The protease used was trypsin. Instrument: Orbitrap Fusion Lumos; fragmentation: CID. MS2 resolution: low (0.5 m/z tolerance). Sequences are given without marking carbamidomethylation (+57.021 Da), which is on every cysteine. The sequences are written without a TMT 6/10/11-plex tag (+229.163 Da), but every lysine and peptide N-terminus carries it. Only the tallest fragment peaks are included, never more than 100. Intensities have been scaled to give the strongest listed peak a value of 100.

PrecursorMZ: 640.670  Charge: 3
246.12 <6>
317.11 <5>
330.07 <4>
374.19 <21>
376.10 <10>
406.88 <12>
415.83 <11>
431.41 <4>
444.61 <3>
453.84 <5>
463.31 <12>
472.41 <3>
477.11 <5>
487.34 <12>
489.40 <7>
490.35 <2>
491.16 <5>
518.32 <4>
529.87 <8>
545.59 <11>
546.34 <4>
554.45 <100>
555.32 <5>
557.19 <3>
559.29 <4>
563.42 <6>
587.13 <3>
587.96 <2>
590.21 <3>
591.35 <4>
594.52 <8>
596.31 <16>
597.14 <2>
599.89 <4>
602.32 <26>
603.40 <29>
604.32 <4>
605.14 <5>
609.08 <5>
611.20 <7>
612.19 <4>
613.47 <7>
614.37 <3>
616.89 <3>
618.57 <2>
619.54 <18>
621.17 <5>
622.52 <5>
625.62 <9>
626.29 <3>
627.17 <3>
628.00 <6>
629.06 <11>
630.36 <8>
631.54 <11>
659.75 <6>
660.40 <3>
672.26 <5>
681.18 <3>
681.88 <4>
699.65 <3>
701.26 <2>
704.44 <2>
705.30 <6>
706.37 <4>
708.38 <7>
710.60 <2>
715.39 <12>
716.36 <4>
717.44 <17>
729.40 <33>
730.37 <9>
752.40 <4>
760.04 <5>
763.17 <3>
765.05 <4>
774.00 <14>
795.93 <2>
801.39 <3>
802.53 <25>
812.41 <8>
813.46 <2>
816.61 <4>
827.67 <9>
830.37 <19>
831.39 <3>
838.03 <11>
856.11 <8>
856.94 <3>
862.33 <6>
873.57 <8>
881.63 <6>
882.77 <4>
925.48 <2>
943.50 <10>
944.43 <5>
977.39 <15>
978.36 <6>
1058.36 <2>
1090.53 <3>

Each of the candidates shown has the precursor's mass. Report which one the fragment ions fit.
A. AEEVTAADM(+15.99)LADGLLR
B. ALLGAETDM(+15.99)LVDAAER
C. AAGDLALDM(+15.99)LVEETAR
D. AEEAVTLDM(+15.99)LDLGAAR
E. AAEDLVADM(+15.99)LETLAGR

Pick D, AEEAVTLDM(+15.99)LDLGAAR. Matched b and y fragment ions: 6 for A, 2 for B, 4 for C, 20 for D and 6 for E.

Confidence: 0.99
Identified fragments: y2 = 246.12, y3 = 317.11, y4 = 374.19, b6++ = 415.83, y5 = 487.34, y10++ = 545.59, b3 = 559.29, y11++ = 596.31, y6 = 602.32, b9++ = 603.40, b4 = 630.36, y7 = 715.39, y7 isotope = 716.36, b11++ = 717.44, b5 = 729.40, b5 isotope = 730.37, b12++ = 774.00, b13++ = 802.53, b6-H2O = 812.41, b6-H2O isotope = 813.46, b6 = 830.37, b6 isotope = 831.39, b14++ = 838.03, y8 = 862.33, b7-H2O = 925.48, b7 = 943.50, b7 isotope = 944.43, y9 = 977.39, y9 isotope = 978.36, y10 = 1090.53